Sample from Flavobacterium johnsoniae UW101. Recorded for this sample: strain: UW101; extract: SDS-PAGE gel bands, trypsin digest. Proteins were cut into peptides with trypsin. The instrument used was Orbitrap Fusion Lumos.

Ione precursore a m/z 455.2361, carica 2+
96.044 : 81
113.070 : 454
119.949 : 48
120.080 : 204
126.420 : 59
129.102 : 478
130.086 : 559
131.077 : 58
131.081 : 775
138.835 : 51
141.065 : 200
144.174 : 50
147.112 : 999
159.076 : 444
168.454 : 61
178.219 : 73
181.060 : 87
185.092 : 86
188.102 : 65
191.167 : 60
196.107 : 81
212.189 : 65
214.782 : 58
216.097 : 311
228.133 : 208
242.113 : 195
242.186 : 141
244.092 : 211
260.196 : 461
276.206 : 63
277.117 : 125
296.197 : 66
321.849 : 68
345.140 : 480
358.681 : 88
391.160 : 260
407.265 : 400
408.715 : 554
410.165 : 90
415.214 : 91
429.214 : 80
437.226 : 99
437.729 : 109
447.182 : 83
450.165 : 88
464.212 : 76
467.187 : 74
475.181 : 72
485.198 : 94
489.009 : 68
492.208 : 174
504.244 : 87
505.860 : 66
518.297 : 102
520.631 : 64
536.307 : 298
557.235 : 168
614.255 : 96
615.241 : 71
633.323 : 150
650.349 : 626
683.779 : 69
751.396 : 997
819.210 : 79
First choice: GTTNEFLK (secure)
Theoretical neutral mass: 908.4603 Da | Mass error: -3.0 ppm | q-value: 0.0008 | Source protein: Uncharacterized protein (Fjoh_0504, A5FMM2) | Position in protein: 381-388
Peak identities:
147.112  y1
260.196  y2
407.265  y3
536.307  y4
650.349  y5
751.396  y6
159.076  b2
129.102  y1-18
130.086  y1-17
242.186  y2-18
518.297  y4-18
633.323  y5-17
141.065  b2-18
242.113  b3-18
485.198  b5-18
131.081  a2
188.102  int TN-28
216.097  int TN
244.092  int NE
277.117  int EF
345.140  int TNE
391.160  int NEF
492.208  int TNEF
504.244  int NEFL
120.080  imm. F